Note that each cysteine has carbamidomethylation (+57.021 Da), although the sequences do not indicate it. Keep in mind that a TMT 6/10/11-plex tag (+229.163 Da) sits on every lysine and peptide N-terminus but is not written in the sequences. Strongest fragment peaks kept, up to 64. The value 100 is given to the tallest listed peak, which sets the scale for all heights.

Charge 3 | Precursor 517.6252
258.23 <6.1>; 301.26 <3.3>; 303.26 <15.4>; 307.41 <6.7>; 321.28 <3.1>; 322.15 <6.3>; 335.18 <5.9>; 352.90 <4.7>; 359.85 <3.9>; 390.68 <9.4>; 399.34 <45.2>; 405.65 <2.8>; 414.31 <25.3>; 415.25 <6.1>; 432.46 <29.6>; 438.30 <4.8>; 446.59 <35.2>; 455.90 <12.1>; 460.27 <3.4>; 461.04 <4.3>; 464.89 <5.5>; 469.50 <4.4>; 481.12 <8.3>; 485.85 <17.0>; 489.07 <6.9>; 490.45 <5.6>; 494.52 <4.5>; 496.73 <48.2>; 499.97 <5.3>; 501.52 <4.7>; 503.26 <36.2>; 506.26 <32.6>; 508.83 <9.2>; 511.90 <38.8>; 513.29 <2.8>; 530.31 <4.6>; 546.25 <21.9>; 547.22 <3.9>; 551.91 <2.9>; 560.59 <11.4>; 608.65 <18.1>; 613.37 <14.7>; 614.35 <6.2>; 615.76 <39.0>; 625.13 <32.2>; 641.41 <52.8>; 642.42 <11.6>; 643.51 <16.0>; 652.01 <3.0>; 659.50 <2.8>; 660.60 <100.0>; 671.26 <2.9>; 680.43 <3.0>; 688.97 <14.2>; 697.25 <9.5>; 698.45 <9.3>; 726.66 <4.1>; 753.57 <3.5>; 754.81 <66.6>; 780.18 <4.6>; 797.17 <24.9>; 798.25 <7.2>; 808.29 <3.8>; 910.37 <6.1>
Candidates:
  ALVQLHNNEAGR (confidence 99%)
Molecular formula: C63[13C]4H112N21[15N]O20
Calculated mass: 1549.8528 Da
Precursor mass error: +0.6 ppm
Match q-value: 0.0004
Protein: Protein Wnt-6 (WNT6, Q9Y6F9)
Residues: 200-211
Species: Homo sapiens
What each peak is: 303.26 = y3; 432.46 = y4; 546.25 = y5; 797.17 = y7; 399.34 = y7^2+; 910.37 = y8; 455.90 = y8^2+; 301.26 = b1; 414.31 = b2; 513.29 = b3; 641.41 = b4; 446.59 = b6^2+; 503.26 = b7^2+; 625.13 = b9^2+; 660.60 = b10^2+; 688.97 = b11^2+; 613.37 = a4; 560.59 = b8^2+ or y10-H2O^2+; 511.90 = parent-H2O^3+; 547.22 = y5 isotope; 642.42 = b4 isotope; 798.25 = y7 isotope

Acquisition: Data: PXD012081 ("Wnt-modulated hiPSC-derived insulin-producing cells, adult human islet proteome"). The sample was obtained from Homo sapiens. Experimental condition: run type: fraction series; material: hiPSC-derived pancreatic endocrine cells and adult pancreatic islets (mixed in TMT pool); extract: basic pH reversed-phase peptide fraction. Protein cleavage by trypsin. Tandem mass spectra were obtained on Orbitrap Fusion by means of CID fragmentation. Expect fragment mass errors of up to 0.5 m/z.